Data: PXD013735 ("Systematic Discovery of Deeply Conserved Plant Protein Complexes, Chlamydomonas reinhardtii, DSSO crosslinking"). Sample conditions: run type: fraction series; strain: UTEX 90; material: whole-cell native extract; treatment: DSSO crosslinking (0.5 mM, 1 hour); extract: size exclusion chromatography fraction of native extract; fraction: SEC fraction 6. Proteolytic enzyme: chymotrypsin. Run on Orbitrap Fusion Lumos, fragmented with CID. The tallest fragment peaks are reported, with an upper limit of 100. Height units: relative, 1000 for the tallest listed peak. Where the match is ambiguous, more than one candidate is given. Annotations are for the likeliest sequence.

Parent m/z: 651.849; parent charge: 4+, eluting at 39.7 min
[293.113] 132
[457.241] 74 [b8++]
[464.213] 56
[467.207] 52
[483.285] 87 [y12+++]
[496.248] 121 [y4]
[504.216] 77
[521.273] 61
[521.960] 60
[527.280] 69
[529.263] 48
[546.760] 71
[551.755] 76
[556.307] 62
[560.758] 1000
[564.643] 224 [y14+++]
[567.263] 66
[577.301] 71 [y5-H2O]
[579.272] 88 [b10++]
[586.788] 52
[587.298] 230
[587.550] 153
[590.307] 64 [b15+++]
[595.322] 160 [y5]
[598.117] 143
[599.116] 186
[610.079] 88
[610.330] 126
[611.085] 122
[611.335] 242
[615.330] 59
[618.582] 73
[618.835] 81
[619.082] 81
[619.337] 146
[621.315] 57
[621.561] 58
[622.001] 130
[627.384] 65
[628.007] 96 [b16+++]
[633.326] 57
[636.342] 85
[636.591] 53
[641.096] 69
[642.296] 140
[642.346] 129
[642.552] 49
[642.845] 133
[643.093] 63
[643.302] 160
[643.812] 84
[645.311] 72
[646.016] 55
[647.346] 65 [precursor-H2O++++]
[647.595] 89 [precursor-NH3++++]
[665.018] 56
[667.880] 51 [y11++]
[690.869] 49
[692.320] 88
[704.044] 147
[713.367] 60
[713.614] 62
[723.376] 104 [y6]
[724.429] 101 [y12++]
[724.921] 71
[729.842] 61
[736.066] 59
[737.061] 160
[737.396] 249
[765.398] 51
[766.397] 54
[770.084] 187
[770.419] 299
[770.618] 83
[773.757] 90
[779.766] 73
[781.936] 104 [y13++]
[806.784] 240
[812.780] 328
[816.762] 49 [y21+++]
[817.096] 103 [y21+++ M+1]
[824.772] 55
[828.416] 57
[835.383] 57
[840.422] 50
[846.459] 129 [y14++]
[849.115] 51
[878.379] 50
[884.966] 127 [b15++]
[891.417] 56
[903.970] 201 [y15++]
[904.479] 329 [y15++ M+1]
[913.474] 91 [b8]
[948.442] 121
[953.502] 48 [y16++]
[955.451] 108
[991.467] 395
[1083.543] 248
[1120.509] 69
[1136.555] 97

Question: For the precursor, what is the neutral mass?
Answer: Take the m/z, subtract 1.00728, multiply what remains by 4, and you get 2603.367 Da.

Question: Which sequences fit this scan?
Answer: RPSKTEVDEDIVRDKLQVGRTY (prob. 99%)